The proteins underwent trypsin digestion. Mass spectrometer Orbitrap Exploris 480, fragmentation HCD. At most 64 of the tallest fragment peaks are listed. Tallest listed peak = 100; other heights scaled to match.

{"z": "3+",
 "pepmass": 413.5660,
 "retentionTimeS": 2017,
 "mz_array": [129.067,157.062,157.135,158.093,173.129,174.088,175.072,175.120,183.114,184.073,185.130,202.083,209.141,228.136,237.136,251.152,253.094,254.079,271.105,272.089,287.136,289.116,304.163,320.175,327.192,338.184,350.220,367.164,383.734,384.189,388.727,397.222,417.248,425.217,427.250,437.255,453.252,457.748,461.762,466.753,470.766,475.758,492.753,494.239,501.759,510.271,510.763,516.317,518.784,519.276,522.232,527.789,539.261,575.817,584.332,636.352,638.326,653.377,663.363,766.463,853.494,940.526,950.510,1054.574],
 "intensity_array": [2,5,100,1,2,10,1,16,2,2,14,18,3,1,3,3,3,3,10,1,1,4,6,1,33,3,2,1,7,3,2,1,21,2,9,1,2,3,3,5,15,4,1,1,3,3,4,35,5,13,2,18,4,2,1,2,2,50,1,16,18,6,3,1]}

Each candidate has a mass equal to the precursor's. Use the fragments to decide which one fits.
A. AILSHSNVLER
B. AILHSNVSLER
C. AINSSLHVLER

Selected: C, AINSSLHVLER. Matches among the b and y ions: 8 for A, 8 for B and 16 for C.

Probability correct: 99%
Marked peaks:
internal SS-H2O: 157.06
a2: 157.14
y1-NH3: 158.09
internal NS-CO: 174.09
internal SS: 175.07
y1: 175.12
internal NS-H2O: 184.07
b2: 185.13
internal NS: 202.08
internal HV-CO: 209.14
internal IN: 228.14
internal HV: 237.14
internal LH: 251.15
internal NSS-H2O: 271.11
y2-NH3: 287.14
internal NSS: 289.12
y2: 304.16
internal SLH-H2O: 320.18
y5²⁺: 327.19
internal SLH: 338.18
internal LHV: 350.22
y6²⁺: 383.73
y3: 417.25
internal SSLH: 425.22
y7²⁺: 427.25
internal SLHV: 437.26
y8-H2O²⁺: 461.76
y8²⁺: 470.77
y4: 516.32
y9-H2O²⁺: 518.78
y9-NH3²⁺: 519.28
y9²⁺: 527.79
y10-NH3²⁺: 575.82
y10²⁺: 584.33
y5-NH3: 636.35
y5: 653.38
y6: 766.46
y7: 853.49
y8: 940.53
y9: 1054.57